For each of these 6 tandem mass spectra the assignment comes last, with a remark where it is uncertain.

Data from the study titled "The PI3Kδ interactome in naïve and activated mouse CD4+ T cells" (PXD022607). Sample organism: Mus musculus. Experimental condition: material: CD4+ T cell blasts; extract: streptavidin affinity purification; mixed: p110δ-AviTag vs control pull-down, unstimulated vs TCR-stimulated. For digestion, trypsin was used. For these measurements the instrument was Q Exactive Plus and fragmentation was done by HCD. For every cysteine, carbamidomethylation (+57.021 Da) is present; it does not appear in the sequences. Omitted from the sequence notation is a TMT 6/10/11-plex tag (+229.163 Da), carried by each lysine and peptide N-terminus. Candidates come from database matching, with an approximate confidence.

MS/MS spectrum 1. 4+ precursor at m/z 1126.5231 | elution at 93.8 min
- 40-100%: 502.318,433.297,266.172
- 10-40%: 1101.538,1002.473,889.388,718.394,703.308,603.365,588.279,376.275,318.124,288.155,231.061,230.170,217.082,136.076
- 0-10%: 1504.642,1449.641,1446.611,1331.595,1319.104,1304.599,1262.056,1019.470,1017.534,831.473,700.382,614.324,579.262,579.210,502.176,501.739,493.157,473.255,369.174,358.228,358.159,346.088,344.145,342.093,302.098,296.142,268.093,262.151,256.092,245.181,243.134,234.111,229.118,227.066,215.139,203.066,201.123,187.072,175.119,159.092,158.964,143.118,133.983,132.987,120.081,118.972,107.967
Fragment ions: -
Suggested sequence: none found

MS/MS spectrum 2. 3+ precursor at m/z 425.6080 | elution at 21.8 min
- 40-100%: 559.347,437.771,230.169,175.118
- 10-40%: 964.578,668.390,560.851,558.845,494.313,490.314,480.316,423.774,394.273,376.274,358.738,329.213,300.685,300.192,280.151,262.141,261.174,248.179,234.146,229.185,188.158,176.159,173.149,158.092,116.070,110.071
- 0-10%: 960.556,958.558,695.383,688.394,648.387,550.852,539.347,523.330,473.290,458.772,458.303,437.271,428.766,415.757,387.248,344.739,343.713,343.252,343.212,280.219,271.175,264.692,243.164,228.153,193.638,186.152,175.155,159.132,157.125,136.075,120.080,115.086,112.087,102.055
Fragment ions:
175.12 y1
688.39 y6
358.74 b2²⁺
387.25 b3²⁺
437.77 b4²⁺
494.31 b5²⁺
550.85 b6²⁺
158.09 y1-NH3
271.18 y2-NH3
428.77 b4-H2O²⁺
102.06 immonium E
112.09 immonium R-NH3
230.17 cleaved tag
Suggested sequence: KEGTIIR [90%]

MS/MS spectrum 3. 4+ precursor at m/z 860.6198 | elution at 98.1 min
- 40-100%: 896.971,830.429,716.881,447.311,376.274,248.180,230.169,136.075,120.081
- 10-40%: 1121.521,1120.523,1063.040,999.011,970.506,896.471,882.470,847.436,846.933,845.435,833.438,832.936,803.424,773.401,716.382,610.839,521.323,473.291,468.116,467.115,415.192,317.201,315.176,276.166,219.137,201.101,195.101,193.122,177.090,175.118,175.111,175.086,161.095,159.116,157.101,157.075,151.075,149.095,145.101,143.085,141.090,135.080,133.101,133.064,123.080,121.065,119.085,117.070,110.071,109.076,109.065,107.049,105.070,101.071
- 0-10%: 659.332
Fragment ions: -
Suggested sequence: no peptide assigned

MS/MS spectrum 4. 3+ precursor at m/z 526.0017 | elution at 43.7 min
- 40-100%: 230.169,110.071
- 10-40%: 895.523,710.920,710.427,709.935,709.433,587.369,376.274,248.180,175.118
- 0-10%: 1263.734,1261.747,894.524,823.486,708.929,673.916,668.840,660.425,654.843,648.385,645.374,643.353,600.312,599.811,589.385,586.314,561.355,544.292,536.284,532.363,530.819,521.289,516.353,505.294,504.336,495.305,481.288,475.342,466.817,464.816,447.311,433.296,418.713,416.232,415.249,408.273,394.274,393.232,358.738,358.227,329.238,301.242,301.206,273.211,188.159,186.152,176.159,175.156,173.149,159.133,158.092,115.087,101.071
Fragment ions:
376.27 y1
504.34 y2
561.36 y3
648.39 y4
358.74 b2²⁺
408.27 b3²⁺
464.82 b4²⁺
101.07 immonium Q
230.17 cleaved tag
Suggested sequence: EKVISGQK [85%]

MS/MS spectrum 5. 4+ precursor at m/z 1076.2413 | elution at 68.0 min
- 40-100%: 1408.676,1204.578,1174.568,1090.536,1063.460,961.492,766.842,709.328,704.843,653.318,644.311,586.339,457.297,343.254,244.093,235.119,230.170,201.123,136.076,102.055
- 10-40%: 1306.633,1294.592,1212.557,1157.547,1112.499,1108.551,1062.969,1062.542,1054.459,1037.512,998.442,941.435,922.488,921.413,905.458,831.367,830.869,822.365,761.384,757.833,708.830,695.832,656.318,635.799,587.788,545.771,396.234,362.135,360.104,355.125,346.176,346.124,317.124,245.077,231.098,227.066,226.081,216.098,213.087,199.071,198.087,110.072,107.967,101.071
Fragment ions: -
Suggested sequence: no confident match

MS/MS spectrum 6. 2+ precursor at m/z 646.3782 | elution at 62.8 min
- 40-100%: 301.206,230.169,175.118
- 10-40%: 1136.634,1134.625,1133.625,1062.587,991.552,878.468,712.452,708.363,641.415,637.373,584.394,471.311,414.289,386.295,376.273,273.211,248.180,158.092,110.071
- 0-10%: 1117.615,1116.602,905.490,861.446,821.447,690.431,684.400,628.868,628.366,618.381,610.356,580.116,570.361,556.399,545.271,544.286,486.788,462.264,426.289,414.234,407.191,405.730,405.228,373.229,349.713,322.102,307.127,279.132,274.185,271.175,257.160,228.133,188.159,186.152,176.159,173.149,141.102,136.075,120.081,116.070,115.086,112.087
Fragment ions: -
Suggested sequence: none found